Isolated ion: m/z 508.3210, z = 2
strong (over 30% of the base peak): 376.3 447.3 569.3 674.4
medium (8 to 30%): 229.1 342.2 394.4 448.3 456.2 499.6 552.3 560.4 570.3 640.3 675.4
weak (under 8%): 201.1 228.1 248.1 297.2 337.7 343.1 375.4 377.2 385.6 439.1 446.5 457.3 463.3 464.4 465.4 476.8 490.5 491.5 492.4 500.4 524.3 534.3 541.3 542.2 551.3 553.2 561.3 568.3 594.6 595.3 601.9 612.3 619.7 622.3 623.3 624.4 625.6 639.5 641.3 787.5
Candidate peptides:
- DLINLAK[TMT6plex] | 98%
Source protein: rRNA 2'-O-methyltransferase fibrillarin (FBL, P22087); Residues the ladder does not order: D1-L2
Peak annotations:
447.3,y2
569.3,b5
376.3,y1
674.4,y4
640.3,b6
394.4,y5(2+)
456.2,b4
448.3,y2 M+1
342.2,b3
570.3,b5 M+1
560.4,y3
552.3,b5-NH3
229.1,b2
675.4,y4 M+1
623.3,b6-NH3
641.3,b6 M+1
377.2,y1 M+1
541.3,a5
201.1,a2
553.2,b5-NH3 M+1
561.3,y3 M+1
457.3,b4 M+1
551.3,b5-H2O
624.4,b6-NH3 M+1

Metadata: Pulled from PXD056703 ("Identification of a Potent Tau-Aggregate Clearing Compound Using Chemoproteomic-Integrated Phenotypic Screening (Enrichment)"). Sampled organism(s): Homo sapiens. Enzyme: trypsin. These are CID spectra acquired on Orbitrap Fusion Lumos. MS2 resolution: low (0.5 m/z tolerance).